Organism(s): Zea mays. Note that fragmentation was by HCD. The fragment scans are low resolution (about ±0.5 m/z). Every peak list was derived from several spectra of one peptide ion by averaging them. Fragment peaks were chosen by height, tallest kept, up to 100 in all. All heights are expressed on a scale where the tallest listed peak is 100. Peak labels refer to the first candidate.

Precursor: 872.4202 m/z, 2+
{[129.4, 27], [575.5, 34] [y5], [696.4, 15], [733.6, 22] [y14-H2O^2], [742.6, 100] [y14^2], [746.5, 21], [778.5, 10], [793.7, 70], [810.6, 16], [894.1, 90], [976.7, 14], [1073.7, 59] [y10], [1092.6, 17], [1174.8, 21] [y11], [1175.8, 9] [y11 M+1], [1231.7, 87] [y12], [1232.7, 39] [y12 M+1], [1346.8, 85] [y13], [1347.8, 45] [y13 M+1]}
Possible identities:
* MEHDGTTNLAVTEAVR | 90%
Chemical formula: C71H118N22O27S | Share of listed intensity explained: 64% | Residues whose order the peaks leave open: M1-E2, T7-V11, T12-R16